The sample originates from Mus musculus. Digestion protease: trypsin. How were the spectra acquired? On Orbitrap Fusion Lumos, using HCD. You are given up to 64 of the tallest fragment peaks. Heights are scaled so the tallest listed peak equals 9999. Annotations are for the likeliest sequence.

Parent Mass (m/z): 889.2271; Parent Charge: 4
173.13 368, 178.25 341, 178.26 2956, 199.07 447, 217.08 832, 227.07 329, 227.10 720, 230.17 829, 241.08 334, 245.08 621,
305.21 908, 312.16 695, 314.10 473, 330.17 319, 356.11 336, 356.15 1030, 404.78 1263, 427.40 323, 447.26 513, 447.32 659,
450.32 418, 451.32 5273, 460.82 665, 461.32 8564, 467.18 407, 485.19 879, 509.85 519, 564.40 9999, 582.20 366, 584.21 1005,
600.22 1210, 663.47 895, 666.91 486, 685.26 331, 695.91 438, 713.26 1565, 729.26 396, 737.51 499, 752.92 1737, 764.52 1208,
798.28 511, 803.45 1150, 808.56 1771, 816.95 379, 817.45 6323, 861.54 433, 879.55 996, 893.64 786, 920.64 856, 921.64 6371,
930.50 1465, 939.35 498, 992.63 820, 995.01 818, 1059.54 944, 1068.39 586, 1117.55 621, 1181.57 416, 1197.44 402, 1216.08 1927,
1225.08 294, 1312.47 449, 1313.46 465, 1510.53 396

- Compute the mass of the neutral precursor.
  Mass (neutral) 3552.879 Da, computed as (m/z − 1.00728) × 4.

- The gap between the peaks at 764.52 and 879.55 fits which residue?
  The peaks are 115.03 apart, matching aspartate (D) with residue mass 115.03.

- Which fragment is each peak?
  internal-ES-18	199.07
internal-ES	217.08
internal-DE-18	227.07
internal-EP	227.10
internal-DE	245.08
intact tag	305.21
internal-ESI-18	312.16
internal-ESI	330.17
internal-EPE	356.15
b2^2	404.78
y1	451.32
b3^2	461.32
internal-EPEE	485.19
b4^2	509.85
y2	564.40
internal-PPGC(cam)GD	584.21
internal-PEEED	600.22
y3	663.47
b7^2	666.91
internal-PEEEDE	729.26
b1	737.51
b9^2	752.92
y4	764.52
b2	808.56
b10^2	817.45
y5-18	861.54
y5	879.55
a3	893.64
b3	921.64
b12^2	930.50
y6	992.63
b13^2	995.01
b14^2	1059.54
b16^2	1181.57
b17-18^2	1216.08
b17^2	1225.08

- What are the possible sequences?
  (tmtpro)-K(tmtpro)AIPPGC(cam)GDEPEEEDESILDTVIK(tmtpro) (99%)

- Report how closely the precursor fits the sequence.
  +2.9 ppm, based on a calculated m/z of 889.2245.

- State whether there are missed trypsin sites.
  The sequence shows 1: after K1.

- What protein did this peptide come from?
  Complexin-1 (Cplx1, P63040), residues 99 to 122.

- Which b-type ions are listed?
  b1, b2, b3, b4, b7, b9, b10, b12, b13, b14, b16 and b17.